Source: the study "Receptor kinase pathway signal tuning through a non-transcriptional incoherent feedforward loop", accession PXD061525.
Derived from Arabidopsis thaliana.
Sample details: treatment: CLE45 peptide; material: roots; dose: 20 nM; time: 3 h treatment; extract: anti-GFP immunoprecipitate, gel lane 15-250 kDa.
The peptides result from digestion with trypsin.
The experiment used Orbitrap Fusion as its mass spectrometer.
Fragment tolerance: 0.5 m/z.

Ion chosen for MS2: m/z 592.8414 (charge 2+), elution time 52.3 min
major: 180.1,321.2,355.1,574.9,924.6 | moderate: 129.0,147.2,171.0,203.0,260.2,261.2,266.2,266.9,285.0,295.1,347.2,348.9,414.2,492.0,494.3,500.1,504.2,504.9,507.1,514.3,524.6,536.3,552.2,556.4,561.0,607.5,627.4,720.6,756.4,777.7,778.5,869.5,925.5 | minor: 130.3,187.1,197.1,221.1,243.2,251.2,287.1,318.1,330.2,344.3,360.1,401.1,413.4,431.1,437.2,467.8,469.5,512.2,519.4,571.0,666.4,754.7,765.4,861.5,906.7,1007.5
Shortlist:
1. LM(+15.99)FGLLFSLK - 99%
Modified residues: oxidation on M2; Chemical formula: C58H93N11O13S; Mass error: +0.6 ppm; Share of listed intensity explained: 28%; Cleavages seen: 9 of 9; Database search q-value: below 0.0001; Measured neutral mass: 1183.668 Da
Identified fragments:
924.6 → y8
494.3 → y4
777.7 → y7
720.6 → y6
261.2 → b2
607.5 → y5
147.2 → y1
347.2 → y3
778.5 → y7 13C
536.3 → y9++
260.2 → y2
243.2 → b2-H2O
437.2 → a4
906.7 → y8-H2O